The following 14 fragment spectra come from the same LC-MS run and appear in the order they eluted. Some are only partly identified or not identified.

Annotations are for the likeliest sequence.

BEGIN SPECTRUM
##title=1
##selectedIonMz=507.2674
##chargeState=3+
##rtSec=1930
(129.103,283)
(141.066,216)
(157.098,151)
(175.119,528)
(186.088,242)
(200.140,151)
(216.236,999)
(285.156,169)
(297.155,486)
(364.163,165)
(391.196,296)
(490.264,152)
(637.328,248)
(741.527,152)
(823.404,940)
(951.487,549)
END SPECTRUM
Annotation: 175.12 y1, 391.20 y3, 490.26 y4, 637.33 y5, 823.40 y7, 951.49 y8, 186.09 b2, 129.10 GV-CO internal, 157.10 GV internal, 285.16 GVQ internal
Top hit: ANGVQVKGEFVTDR (99%)
PTMs: none; Error: +0.9 ppm; Share of listed intensity explained: 62%; Protein: Glucosyltransferase-I (gtfB, P08987); Species: Streptococcus mutans; Precursor neutral mass: 1518.780 Da; Residues whose order the peaks leave open: A1-N2, G3-V6, G8-E9, T12-D13

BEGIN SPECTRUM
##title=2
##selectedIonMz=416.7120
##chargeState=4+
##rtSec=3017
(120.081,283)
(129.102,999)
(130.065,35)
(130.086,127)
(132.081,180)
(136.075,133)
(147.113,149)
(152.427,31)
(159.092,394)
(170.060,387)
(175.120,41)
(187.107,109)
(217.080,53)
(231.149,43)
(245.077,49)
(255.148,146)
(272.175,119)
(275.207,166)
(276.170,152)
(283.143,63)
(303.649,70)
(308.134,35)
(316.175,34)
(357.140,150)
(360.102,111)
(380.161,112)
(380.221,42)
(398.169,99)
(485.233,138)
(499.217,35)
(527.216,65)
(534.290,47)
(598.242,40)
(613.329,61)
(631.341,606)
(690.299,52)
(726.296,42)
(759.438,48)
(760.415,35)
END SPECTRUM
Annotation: 147.11 y1, 275.21 y2, 534.29 y5, 631.34 y6, 316.18 y6 2+, 759.44 y7, 380.22 y7 2+, 129.10 y1-H2O, 130.09 y1-NH3, 187.11 y3-NH3 2+, 613.33 y6-H2O, 272.18 a2, 357.14 PSGD internal, 360.10 DED internal, 485.23 PSGDK internal, 120.08 Imm-F, 159.09 Imm-W
Top hit: WLDEDVFKPSGDKK (90%)
PTMs: none; Error: -3.9 ppm; Share of listed intensity explained: 65%; Protein: Valine--tRNA ligase (valS, A0AAX1K2X7); Position in protein: 22-35; Species: Streptococcus mutans; Precursor neutral mass: 1662.819 Da; Residues whose order the peaks leave open: W1-F7, S10-D12

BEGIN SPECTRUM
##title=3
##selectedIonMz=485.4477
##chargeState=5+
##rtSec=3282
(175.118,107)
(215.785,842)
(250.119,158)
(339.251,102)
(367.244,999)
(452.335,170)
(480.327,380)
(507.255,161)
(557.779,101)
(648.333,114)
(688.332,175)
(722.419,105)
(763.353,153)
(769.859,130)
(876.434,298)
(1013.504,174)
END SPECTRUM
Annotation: 175.12 y1, 648.33 y5, 763.35 y6, 876.43 y7, 1013.50 y8, 507.26 y8 2+, 557.78 y9 2+, 688.33 y11 2+, 769.86 y12 2+, 367.24 b3, 480.33 b4, 722.42 b6, 339.25 a3, 452.34 a4
Top hit: RPLIQNYYNFTHIDDEKTR (99%)
PTMs: none; Error: -0.3 ppm; Share of listed intensity explained: 76%; Protein: U32 family peptidase (IGS65_004265, A0AAX1K5F0); Position in protein: 174-192; Species: Streptococcus mutans; Precursor neutral mass: 2422.202 Da; Residues whose order the peaks leave open: R1-L3, Q5-N6, N9-F10, D15-T18

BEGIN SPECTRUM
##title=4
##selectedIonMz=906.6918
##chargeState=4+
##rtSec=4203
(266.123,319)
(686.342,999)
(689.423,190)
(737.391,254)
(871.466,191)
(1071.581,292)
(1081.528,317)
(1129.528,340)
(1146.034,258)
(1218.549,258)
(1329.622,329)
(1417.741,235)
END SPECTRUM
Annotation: 737.39 y6, 1129.53 y9, 1329.62 y11, 266.12 b3
Top hit: AGHLTYIGNAEVGHDVNFGAGTITVNYDGQNKYK (60%); alternatively something else (40%)
Precursor neutral mass: 3622.738 Da

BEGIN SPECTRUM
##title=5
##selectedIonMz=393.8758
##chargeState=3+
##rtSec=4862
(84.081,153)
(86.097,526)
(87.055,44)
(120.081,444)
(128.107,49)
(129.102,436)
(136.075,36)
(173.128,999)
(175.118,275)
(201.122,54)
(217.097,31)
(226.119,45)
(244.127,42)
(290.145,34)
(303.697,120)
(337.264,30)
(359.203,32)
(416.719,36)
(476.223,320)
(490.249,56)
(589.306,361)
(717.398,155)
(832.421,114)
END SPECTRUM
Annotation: 175.12 y1, 290.15 y2, 476.22 y3, 589.31 y4, 717.40 y5, 359.20 y5 2+, 832.42 y6, 416.72 y6 2+, 490.25 y7 2+, 201.12 b2, 173.13 a2, 244.13 DK internal, 84.08 Imm-K-NH3, 86.10 Imm-L/I, 120.08 Imm-F
Top hit: SIFDKLWDR (99%)
PTMs: none; Error: -2.4 ppm; Share of listed intensity explained: 82%; Protein: 3-isopropylmalate dehydratase large subunit (leuC, Q8DTG4); Position in protein: 5-13; Species: Streptococcus mutans; Precursor neutral mass: 1178.606 Da; Residues whose order the peaks leave open: S1-I2

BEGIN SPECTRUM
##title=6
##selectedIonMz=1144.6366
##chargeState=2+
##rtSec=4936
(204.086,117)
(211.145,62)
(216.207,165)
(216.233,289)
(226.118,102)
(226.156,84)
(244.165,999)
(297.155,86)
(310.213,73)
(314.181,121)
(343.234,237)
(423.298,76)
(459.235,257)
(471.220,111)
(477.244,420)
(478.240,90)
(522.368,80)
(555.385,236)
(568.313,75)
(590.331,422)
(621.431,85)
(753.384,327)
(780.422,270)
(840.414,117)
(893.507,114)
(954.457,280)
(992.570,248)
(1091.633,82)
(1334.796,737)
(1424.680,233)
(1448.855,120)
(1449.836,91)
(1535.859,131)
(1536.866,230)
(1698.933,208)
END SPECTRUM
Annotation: 244.17 y2, 343.23 y3, 555.39 y5, 1334.80 y13, 1448.86 y14, 1535.86 y15, 1698.93 y16, 314.18 b3, 477.24 b4, 590.33 b5, 753.38 b6, 840.41 b7, 954.46 b8, 1424.68 b13, 226.16 y2-H2O, 297.16 b3-NH3, 459.24 b4-H2O, 211.15 PL internal, 310.21 PLV internal, 423.30 PLVL internal, 471.22 PTASN internal, 568.31 KYLY internal, 621.43 PLVLVV internal, 1536.87 y15 isotope
Top hit: ANKYLYSNPTASNPLVLVVPK (99%)
PTMs: none; Error: +0.4 ppm; Share of listed intensity explained: 78%; Precursor neutral mass: 2287.259 Da; Residues whose order the peaks leave open: A1-K3, P9-N13, P14-V16, L17-V18, P20-K21

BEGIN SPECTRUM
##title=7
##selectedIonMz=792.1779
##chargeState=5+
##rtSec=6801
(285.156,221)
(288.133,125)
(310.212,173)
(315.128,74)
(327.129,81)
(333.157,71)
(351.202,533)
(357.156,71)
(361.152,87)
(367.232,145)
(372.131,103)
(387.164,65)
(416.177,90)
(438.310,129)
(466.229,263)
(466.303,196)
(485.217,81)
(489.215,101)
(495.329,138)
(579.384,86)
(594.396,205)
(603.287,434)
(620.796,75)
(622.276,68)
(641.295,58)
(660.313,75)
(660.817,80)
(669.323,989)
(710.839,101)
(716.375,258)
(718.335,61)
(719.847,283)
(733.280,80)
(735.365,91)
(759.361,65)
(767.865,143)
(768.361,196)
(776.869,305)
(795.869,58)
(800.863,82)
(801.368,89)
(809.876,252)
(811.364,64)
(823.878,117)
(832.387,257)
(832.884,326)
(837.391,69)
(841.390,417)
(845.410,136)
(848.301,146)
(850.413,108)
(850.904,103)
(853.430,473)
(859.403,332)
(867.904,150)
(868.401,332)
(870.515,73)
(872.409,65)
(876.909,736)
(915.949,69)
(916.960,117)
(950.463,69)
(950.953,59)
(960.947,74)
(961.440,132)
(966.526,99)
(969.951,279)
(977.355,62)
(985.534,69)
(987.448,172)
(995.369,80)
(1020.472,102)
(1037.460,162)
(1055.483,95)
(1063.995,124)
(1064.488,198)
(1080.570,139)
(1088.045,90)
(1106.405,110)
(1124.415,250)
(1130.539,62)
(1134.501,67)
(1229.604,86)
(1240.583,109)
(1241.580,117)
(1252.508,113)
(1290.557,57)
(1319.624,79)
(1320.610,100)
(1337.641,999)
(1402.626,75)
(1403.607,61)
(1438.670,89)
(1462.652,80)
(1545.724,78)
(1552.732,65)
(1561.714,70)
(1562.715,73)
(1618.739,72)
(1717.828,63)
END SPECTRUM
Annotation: 351.20 y3, 466.23 y4, 603.29 y5, 716.38 y6, 853.43 y7, 966.53 y8, 1080.57 y9, 1240.58 y10, 620.80 y10 2+, 1337.64 y11, 669.32 y11 2+, 1438.67 y12, 719.85 y12 2+, 1552.73 y13, 776.87 y13 2+, 841.39 y14 2+, 876.91 y15 2+, 969.95 y16 2+, 1020.47 y17 2+, 1064.00 y18 2+, 361.15 b4, 489.22 b5, 733.28 b7, 848.30 b8, 995.37 b9, 1124.42 b10, 1252.51 b11, 1462.65 b13, 1561.71 b14, 1618.74 b15, 809.88 b15 2+, 1717.83 b16, 859.40 b16 2+, 915.95 b17 2+, 1319.62 y11-H2O, 1320.61 y11-NH3, 660.31 y11-H2O 2+, 660.82 y11-NH3 2+, 710.84 y12-H2O 2+, 767.87 y13-H2O 2+, 768.36 y13-NH3 2+, 832.39 y14-H2O 2+, 832.88 y14-NH3 2+, 867.90 y15-H2O 2+, 868.40 y15-NH3 2+, 960.95 y16-H2O 2+, 961.44 y16-NH3 2+, 1055.48 y18-NH3 2+, 977.36 b9-H2O, 1106.41 b10-H2O, 800.86 b15-H2O 2+, 801.37 b15-NH3 2+, 850.41 b16-H2O 2+, 850.90 b16-NH3 2+, 950.46 b18-H2O 2+, 950.95 b18-NH3 2+, 333.16 a4, 288.13 TW internal, 310.21 PIV internal, 315.13 AEN internal, 367.23 PIVG internal, 372.13 PC(cam)N internal, 387.16 WAE internal, 416.18 AENT internal, 438.31 KPIV internal, 466.30 PIVGV internal, 485.22 PC(cam)NI internal, 579.38 PIVGVI internal, 622.28 PC(cam)NIH internal, 1241.58 y10 isotope, 1562.72 b14 isotope
Top hit: ATGMQDEDFEKPIVGVISTWAENTPC(cam)NIHLHDFGK (99%)
PTMs: carbamidomethylation on C26; Error: +0.6 ppm; Share of listed intensity explained: 82%; Protein: Dihydroxy-acid dehydratase (ilvD, Q8DRT7); Position in protein: 31-65; Species: Streptococcus mutans; Precursor neutral mass: 3955.853 Da; Residues whose order the peaks leave open: A1-M4, D6-E7, P12-I13, F33-K35

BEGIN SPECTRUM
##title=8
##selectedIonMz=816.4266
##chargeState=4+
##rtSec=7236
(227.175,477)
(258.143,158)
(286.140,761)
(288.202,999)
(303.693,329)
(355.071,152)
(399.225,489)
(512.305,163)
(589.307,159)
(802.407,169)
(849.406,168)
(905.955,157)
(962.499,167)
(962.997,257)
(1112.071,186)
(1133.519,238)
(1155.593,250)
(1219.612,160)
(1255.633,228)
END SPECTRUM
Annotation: 288.20 y2, 589.31 y4, 802.41 y6, 1133.52 y9, 849.41 y14 2+, 905.96 y15 2+, 962.50 y16 2+, 1219.61 y21 2+, 227.18 b2, 399.23 b4, 512.31 b5, 286.14 IDG internal, 963.00 y16 2+ isotope
Top hit: LIDGLLEAESGQILIEGHKLSEDNVWDIR (90%)
PTMs: none; Error: -3.3 ppm; Share of listed intensity explained: 77%; Protein: Energy-coupling factor transporter ATP-binding protein EcfA1 (ecfA1, Q8DRR9); Position in protein: 53-81; Species: Streptococcus mutans; Precursor neutral mass: 3261.677 Da; Residues whose order the peaks leave open: D3-G4, L6-A8, E9-I13, E16-L20, S21-D23, N24-V25, W26-D27, I28-R29

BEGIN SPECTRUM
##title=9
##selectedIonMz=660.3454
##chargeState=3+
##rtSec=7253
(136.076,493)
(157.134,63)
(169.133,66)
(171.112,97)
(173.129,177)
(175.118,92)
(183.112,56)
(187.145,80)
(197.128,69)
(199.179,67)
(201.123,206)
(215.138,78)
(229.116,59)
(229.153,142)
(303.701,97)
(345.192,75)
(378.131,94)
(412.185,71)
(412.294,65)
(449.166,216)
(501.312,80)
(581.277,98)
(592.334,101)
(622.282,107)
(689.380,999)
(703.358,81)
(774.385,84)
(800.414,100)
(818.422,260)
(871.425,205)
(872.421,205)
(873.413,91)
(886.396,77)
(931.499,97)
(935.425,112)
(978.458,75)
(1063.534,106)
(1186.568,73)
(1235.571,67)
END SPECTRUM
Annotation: 592.33 y6, 689.38 y7, 345.19 y7 2+, 818.42 y8, 931.50 y9, 935.43 b9, 800.41 y8-H2O, 871.43 b9-CH4SO, 872.42 b9-CH4SO isotope
Top hit: STLM(ox)NMLAGLLEPTSGSIK (55%); alternatively STLMNM(ox)LAGLLEPTSGSIK (35%)
The site of the modification is ambiguous.
Protein: ABC transporter ATP-binding protein (IGS65_002670, A0AAX1K4I4); Position in protein: 45-63; Species: Streptococcus mutans; Precursor neutral mass: 1978.014 Da

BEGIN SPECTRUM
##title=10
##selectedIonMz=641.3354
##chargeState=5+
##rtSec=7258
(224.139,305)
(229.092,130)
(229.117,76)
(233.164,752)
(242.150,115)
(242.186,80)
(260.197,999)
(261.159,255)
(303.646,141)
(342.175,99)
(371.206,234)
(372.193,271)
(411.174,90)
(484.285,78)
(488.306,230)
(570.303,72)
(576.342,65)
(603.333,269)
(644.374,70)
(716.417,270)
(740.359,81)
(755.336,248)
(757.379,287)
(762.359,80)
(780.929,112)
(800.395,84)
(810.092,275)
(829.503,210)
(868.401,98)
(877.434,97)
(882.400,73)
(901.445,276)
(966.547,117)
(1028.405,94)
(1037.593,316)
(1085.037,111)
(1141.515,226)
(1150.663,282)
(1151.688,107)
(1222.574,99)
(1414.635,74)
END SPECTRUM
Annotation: 260.20 y2, 488.31 y4, 603.33 y5, 716.42 y6, 829.50 y7, 966.55 y8, 1037.59 y9, 1150.66 y10, 644.37 y11 2+, 780.93 y13 2+, 810.09 y21 3+, 877.43 y23 3+, 242.15 b2, 242.19 y2-H2O, 224.14 b2-H2O, 371.21 b3-H2O, 372.19 b3-NH3, 484.29 b4-H2O, 757.38 b7-H2O, 229.12 LD internal, 233.16 IF-CO internal, 261.16 IF internal, 411.17 SWH internal
Top hit: QIFLASDPDREGEAISWHLAHILDLDLK (90%)
PTMs: none; Error: -1.6 ppm; Share of listed intensity explained: 73%; Protein: DNA topoisomerase 1 (topA, A0AAX1K4Q7); Position in protein: 94-121; Species: Streptococcus mutans; Precursor neutral mass: 3201.641 Da; Residues whose order the peaks leave open: Q1-I2, F3-A5, S6-D7, P8-I15, S16-W17, L25-D26, L27-K28

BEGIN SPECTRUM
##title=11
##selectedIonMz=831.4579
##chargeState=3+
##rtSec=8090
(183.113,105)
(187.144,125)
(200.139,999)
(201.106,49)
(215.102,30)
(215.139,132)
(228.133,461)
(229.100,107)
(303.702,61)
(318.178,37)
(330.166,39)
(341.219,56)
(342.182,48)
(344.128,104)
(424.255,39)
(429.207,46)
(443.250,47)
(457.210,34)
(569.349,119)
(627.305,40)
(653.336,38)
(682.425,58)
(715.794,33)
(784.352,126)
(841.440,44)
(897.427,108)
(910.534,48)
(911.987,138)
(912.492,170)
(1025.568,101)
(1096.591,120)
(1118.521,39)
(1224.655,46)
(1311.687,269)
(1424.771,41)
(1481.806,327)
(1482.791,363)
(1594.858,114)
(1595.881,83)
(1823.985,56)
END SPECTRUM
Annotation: 569.35 y4, 682.43 y5, 910.53 y7, 1025.57 y8, 1096.59 y9, 1224.66 y10, 1311.69 y11, 1424.77 y12, 1481.81 y13, 1594.86 y14, 911.99 y16 2+, 228.13 b2, 341.22 b3, 424.26 b4-H2O, 200.14 a2, 187.14 LT-CO internal, 201.11 PM-CO internal, 215.14 LT internal, 229.10 PM internal, 330.17 TID internal, 342.18 PMI internal, 344.13 DPM internal, 443.25 LTID internal, 457.21 IDPM internal, 912.49 y16 2+ isotope
Top hit: NILTIDPMIGLSQADIDLFFKK (99%)
PTMs: none; Error: +4.9 ppm; Share of listed intensity explained: 76%; Protein: ATP-dependent RecD2 DNA helicase (recD2, A0AAX1K228); Position in protein: 766-787; Species: Streptococcus mutans; Precursor neutral mass: 2491.352 Da; Residues whose order the peaks leave open: N1-I2, T4-D6, P7-M8, I16-D17, F19-K22

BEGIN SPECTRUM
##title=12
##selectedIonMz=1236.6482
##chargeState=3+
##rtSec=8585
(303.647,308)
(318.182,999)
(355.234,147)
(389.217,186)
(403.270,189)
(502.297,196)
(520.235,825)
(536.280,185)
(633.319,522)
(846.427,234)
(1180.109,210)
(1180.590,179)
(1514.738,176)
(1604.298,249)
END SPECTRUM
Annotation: 520.24 y5, 633.32 y6, 846.43 y8, 1180.11 y22 2+, 318.18 b3, 502.30 b5, 355.23 QLL internal, 389.22 IAFG internal
Top hit: FGLIAFGSSLDQIGPFSQTVKENAQLLNVISGNDK (60%); alternatively something else (40%)
Precursor neutral mass: 3706.923 Da

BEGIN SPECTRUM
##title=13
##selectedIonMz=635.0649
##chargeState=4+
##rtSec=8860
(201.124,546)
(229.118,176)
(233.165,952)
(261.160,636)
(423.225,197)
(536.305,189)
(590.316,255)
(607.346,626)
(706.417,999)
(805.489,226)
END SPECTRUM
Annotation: 423.23 y3, 536.31 y4, 607.35 y5, 706.42 y6, 805.49 y7, 261.16 b2, 590.32 b5, 233.17 a2, 201.12 LD-CO internal, 229.12 LD internal
Top hit: FLLDTPQQDGGQWDMVVALFEK (90%)
PTMs: none; Error: -0.1 ppm; Share of listed intensity explained: 100%; Protein: Aminopeptidase (pepC, A0AAX1K125); Position in protein: 129-150; Species: Streptococcus mutans; Precursor neutral mass: 2536.230 Da; Residues whose order the peaks leave open: F1-L2, L3-T5, P6-M15, F20-K22

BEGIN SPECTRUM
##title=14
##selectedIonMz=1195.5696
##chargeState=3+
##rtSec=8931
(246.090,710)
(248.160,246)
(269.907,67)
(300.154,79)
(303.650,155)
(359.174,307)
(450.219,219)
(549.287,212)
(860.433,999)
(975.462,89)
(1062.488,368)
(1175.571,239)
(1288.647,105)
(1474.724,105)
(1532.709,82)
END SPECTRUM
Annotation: 248.16 y2, 450.22 y4, 549.29 y5, 860.43 y8, 975.46 y9, 1062.49 y10, 1175.57 y11, 1288.65 y12, 1474.72 y14, 246.09 b2, 359.17 b3, 300.15 AVE internal
Top hit: MNIYDQLQAVEDRYEELGELLSDPDVVSDTK (90%)
PTMs: none; Error: -0.2 ppm; Share of listed intensity explained: 92%; Protein: Peptide chain release factor 1 (prfA, Q8DU64); Position in protein: 1-31; Species: Streptococcus mutans; Precursor neutral mass: 3583.687 Da; Residues whose order the peaks leave open: M1-N2, Y4-L17, G18-E19, P24-V26, S28-D29, T30-K31

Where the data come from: Source species: Streptococcus mutans serotype C. Experimental condition: material: cytoplasmic membrane; medium: Terleckyj defined medium; genotype: srtA deletion. Proteolysis: trypsin. Spectra from Q Exactive HF.